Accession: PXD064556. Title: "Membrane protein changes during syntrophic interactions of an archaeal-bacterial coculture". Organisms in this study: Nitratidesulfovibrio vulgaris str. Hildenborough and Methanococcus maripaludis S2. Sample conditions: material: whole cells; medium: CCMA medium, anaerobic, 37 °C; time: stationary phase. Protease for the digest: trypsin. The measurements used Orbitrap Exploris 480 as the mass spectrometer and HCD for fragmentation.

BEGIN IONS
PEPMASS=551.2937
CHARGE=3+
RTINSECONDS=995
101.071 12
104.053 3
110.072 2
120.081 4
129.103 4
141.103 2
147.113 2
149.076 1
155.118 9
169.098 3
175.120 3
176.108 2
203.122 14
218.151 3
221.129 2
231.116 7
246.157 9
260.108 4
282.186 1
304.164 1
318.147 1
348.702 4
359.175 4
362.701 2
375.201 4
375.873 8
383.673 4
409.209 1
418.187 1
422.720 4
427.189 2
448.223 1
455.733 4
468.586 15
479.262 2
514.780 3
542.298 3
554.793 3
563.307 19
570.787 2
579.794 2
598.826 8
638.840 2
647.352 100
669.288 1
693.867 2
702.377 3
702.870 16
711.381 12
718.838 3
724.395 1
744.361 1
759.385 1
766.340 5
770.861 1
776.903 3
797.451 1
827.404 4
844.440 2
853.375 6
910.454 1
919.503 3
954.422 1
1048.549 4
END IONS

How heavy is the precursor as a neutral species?
Using (m/z − 1.00728) × 3, the mass is 1650.859 Da.

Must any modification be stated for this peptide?
No, nothing to report.

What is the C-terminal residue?
It is arginine (R).

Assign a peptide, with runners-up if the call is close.
  VMQPAPALPTRDEAR - 99%

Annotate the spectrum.
- imm Q, 101.071
- imm M, 104.053
- internal-PA-CO, 141.103
- internal-PA, 169.098
- y1, 175.120
- a2, 203.122
- b2, 231.116
- y2, 246.157
- internal-MQ, 260.108
- b3, 359.175
- y3, 375.201
- y7(2+), 422.720
- y8(2+), 479.262
- y9(2+), 514.780
- y10-NH3(2+), 554.793
- y10(2+), 563.307
- y11(2+), 598.826
- y12-NH3(2+), 638.840
- y12(2+), 647.352
- y13-H2O(2+), 702.377
- y13-NH3(2+), 702.870
- y13(2+), 711.381
- y14(2+), 776.903
- y7-NH3, 827.404
Likely also present: FTSPEDYSR [z=2] - y5 669.288, y6 766.340, y7 853.375, y8 954.422